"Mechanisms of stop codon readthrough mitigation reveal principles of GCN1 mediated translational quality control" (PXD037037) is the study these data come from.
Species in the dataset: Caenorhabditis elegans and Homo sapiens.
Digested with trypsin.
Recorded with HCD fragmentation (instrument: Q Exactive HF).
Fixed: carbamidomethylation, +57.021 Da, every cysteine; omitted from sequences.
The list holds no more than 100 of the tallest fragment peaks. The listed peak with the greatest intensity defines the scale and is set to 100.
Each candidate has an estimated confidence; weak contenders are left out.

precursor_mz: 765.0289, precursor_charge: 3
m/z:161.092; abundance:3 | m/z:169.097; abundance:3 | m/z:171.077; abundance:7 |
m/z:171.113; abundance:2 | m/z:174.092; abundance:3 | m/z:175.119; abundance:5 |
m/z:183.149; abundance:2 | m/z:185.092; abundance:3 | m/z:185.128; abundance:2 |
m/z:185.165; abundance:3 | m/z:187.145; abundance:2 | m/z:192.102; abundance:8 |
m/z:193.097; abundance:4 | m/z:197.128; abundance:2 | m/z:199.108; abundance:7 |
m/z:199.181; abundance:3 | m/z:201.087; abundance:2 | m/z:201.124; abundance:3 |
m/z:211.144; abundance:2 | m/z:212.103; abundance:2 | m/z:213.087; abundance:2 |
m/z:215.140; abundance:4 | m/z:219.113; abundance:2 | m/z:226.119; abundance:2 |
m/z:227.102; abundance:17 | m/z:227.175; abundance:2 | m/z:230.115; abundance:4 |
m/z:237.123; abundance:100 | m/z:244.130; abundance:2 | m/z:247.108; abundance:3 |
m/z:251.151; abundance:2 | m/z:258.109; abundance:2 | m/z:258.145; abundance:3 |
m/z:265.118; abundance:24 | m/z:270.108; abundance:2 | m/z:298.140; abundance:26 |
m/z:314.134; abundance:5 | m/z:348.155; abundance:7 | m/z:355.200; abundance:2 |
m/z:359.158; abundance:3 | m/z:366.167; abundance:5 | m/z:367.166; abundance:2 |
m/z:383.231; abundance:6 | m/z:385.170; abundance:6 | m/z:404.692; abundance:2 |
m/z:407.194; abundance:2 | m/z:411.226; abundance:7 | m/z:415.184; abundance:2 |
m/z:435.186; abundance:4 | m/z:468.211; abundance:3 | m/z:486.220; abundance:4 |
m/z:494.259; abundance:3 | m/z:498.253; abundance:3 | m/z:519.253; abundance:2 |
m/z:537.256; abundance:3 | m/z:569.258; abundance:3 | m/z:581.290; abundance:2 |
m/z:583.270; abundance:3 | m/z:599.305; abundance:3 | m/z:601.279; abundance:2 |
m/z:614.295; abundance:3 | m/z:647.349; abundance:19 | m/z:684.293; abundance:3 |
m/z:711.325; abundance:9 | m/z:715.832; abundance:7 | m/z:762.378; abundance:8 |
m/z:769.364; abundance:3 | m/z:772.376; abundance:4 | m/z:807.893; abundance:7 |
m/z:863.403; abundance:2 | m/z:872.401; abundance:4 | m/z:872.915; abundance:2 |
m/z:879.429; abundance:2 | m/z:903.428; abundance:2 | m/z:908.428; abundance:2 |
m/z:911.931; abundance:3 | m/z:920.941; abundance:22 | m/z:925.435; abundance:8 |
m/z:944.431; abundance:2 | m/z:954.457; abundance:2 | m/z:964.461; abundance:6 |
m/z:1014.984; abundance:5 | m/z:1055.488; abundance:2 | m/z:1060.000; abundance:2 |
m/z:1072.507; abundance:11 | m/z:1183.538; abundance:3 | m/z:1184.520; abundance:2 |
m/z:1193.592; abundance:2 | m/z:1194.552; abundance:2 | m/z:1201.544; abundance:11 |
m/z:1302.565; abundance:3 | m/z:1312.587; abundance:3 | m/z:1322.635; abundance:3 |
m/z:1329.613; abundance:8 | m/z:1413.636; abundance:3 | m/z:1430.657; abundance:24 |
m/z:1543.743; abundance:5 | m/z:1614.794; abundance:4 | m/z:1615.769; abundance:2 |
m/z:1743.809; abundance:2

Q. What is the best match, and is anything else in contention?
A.
1) TYTSPEAITQEFYDSRQEK, 0.99

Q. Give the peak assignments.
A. {"y5": 647.349, "y6": 762.378, "y7": 925.435, "y8": 1072.507, "y9": 1201.544, "y9²⁺": 601.279, "y10": 1329.613, "y11": 1430.657, "y11²⁺": 715.832, "y12": 1543.743, "y12²⁺": 772.376, "y13": 1614.794, "y13²⁺": 807.893, "y14": 1743.809, "y14²⁺": 872.401, "y15²⁺": 920.941, "y17²⁺": 1014.984, "b2": 265.118, "b3": 366.167, "b8": 863.403, "b9": 964.461, "y2-H2O": 258.145, "y8-NH3": 1055.488, "y9-H2O": 1183.538, "y9-NH3": 1184.520, "y10-NH3": 1312.587, "y11-NH3": 1413.636, "y15-H2O²⁺": 911.931, "b2-H2O": 247.108, "b3-H2O": 348.155, "b4-H2O": 435.186, "a2": 237.123, "int SP": 185.092, "int AI": 185.128, "int IT-CO": 187.145, "int IT-H2O": 197.128, "int PE-CO": 199.108, "int EA": 201.087, "int TQ-H2O": 212.103, "int IT": 215.140, "int PE": 227.102, "int TQ": 230.115, "int QE": 258.109, "int PEA": 298.140, "int SPE": 314.134, "int TQE": 359.158, "int SPEA": 385.170, "int PEAI": 411.226, "int TSPE": 415.184}